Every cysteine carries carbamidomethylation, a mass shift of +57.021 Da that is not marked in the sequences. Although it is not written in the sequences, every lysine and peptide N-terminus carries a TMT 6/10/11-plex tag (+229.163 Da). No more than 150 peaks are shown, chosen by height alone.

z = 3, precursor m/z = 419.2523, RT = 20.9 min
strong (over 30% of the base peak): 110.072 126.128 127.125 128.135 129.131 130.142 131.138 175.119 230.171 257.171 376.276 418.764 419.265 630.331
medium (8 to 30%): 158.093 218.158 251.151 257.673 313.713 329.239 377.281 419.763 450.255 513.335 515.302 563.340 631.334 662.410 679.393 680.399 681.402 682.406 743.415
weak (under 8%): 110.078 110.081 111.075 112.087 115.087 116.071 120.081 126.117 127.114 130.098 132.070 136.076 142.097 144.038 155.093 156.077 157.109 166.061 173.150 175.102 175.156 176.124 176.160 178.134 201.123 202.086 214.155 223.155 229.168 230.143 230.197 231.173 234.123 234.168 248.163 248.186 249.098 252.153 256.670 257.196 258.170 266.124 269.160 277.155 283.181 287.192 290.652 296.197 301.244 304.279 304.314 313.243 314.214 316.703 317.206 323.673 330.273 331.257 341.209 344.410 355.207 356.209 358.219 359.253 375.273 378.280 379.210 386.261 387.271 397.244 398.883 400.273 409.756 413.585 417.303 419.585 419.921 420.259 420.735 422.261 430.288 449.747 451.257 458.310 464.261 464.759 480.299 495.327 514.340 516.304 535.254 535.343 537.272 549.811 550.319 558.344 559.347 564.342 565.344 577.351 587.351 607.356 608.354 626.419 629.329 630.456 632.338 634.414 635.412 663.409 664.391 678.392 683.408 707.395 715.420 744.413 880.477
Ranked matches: {"VADDLHK": 0.99}
Chemical formula: C50[13C]8H96N12[15N]2O16 | Monoisotopic mass: 1254.7338 Da | Share of listed intensity explained: 61% | Cleavages seen: 6 of 6 | Observed mass: 1254.735 Da | Order not fixed by the main ion series: none
Assigned peaks:
110.072  Imm-H
111.075  Imm-H isotope
126.117  tag reporter
126.128  tag reporter
127.125  tag reporter
128.135  tag reporter
129.131  tag reporter
130.142  tag reporter
131.138  tag reporter
223.155  internal LH-CO
230.171  intact tag
231.173  intact tag isotope
251.151  internal LH
252.153  internal LH isotope
257.171  y2(2+)
257.673  y2(2+) isotope
301.244  a1
313.713  y3(2+)
314.214  y3(2+) isotope
329.239  b1
359.253  y1-NH3
376.276  y1
377.281  y1 isotope
400.273  b2
464.261  y6(2+)
464.759  y6(2+) isotope
495.327  y2-H2O
513.335  y2
514.340  y2 isotope
515.302  b3
516.304  b3 isotope
626.419  y3
630.331  b4
631.334  b4 isotope
632.338  b4 2nd isotope
715.420  a5
743.415  b5
744.413  b5 isotope
880.477  b6

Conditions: Sample species: Rattus norvegicus. Experimental condition: material: adenohypophysis; multiplexed conditions: negative control and GnRH (gonadorelin) treated. The digestion used trypsin. The peptide ions were fragmented by HCD; the mass spectrometer was Q Exactive HF.